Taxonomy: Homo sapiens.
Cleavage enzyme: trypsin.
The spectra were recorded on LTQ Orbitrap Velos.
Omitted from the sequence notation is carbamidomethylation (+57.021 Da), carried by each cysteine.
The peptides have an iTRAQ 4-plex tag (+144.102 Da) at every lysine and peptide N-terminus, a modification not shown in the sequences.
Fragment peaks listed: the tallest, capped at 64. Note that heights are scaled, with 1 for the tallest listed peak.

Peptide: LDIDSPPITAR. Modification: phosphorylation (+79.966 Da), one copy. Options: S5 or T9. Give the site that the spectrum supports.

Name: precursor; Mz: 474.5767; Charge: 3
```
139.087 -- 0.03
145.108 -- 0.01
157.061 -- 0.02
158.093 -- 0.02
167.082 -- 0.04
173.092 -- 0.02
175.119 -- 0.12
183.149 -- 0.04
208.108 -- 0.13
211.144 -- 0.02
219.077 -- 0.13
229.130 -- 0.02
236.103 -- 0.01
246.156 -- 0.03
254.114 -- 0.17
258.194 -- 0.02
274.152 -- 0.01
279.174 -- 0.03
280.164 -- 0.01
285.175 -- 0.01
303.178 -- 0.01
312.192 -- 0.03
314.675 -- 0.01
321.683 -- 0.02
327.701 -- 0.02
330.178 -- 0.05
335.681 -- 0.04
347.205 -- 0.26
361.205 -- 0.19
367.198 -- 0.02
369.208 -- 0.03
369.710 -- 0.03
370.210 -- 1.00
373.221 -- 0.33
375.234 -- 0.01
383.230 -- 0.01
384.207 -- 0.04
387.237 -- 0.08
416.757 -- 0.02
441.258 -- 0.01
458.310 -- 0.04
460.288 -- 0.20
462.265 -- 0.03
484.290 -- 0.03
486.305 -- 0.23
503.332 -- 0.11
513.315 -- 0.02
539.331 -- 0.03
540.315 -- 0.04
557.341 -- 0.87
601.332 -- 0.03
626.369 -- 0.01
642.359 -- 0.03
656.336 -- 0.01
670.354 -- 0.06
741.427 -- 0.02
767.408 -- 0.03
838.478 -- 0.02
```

Agreement with y3 at 347.205, y4 at 460.288 and y5 at 557.341 is found for S5 but not for T9. The modification is located at S5, i.e. LDIDS(ph)PPITAR.

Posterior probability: 0.99
What each peak is: tag ion = 145.108 | y1-NH3 = 158.093 | int. TA = 173.092 | y1 = 175.119 | int. PI-CO = 183.149 | int. PI = 211.144 | y2-NH3 = 229.130 | y2 = 246.156 | b1 = 258.194 | y5++ = 279.174 | int. PIT = 312.192 | y6++ = 327.701 | y3-NH3 = 330.178 | y3 = 347.205 | b2 = 373.221 | int. PITA = 383.230 | a3 = 458.310 | y4 = 460.288 | b3 = 486.305 | y5-H2O = 539.331 | y5-NH3 = 540.315 | y5 = 557.341 | b4 = 601.332 | b5-H3PO4 = 670.354 | b6-H3PO4 = 767.408